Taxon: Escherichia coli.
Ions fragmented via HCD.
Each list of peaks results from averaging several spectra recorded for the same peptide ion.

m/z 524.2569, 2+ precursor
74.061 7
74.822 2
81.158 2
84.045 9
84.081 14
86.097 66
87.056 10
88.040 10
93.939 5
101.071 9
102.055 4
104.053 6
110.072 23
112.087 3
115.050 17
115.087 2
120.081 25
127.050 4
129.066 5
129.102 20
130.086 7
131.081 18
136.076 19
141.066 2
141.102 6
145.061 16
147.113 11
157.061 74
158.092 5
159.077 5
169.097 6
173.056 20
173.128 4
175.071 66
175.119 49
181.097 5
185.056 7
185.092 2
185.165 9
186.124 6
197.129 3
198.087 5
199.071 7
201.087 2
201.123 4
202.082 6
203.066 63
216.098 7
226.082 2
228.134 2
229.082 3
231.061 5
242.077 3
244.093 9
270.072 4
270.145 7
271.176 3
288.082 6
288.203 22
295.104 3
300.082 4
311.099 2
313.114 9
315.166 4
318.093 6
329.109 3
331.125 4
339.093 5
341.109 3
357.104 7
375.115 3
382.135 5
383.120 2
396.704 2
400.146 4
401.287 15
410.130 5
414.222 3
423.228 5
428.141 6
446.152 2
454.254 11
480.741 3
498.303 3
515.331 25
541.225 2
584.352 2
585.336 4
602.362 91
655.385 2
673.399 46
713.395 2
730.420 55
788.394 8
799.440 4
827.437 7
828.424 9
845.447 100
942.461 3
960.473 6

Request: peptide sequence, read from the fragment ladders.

The precursor, m/z 524.2569 with charge state 2+, has neutral mass 1046.499 Da.

y-ion series, C-terminus onward, starting at 19.018 (water plus a proton):
y1 175.119: +156.101 = R
y2 288.203: +113.084 = L/I
y3 401.287: +113.084 = L/I
y4 515.331: +114.044 = N
y5 602.362: +87.031 = S
y6 673.399: +71.037 = A
y7 730.420: +57.021 = G
y8 845.447: +115.027 = perhaps D
y9 960.473: +115.026 = D
The gap from the last y ion to the whole peptide (MH+) is 87.03, which corresponds to S

b ladder from the N-terminus, baseline proton = 1.007:
b2 203.066: +202.059 = a mass that would fit A + M, or C + V, or D + S
b3 318.093: +115.027 = perhaps D
b4 375.115: +57.022 = G
b5 446.152: +71.037 = A

Putting the steps together: SD(115.027 Da)GASNLLR. This is not a full sequence. I and L are not distinguished.

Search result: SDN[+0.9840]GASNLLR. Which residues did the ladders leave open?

The gap of 115.027 is N[+0.9840], calculated 115.027.
Total: 1046.499 Da calculated, 1046.499 Da from the precursor.

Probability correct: 99%
Identified fragments:
845.45 → y8
602.36 → y5
175.07 → a2
86.10 → imm L/I
203.07 → b2
730.42 → y7
175.12 → y1
673.40 → y6
515.33 → y4
288.20 → y2
173.06 → internal N[+0.9840]G
131.08 → internal AS-28
145.06 → internal N[+0.9840]G-28
401.29 → y3
88.04 → imm D
87.06 → imm N
828.42 → y8-17
244.09 → internal N[+0.9840]GA
101.07 → internal GA-28
827.44 → y8-18
216.10 → internal GAS
357.10 → b4-18
185.06 → b2-18
960.47 → y9
428.14 → b5-18
202.08 → internal SN
318.09 → b3
288.08 → internal DN[+0.9840]G
423.23 → y8^2
198.09 → internal GAS-18
159.08 → internal AS
231.06 → internal DN[+0.9840]
129.07 → internal GA
158.09 → y1-17
331.13 → internal N[+0.9840]GAS
315.17 → internal SNL
300.08 → b3-18
585.34 → y5-17
942.46 → y9-18
271.18 → y2-17
414.22 → y8-18^2
375.12 → b4
480.74 → y9^2
112.09 → imm R-17
498.30 → y4-17
228.13 → internal NL
713.40 → y7-17
446.15 → b5
655.39 → y6-18
584.35 → y5-18
141.07 → internal AS-18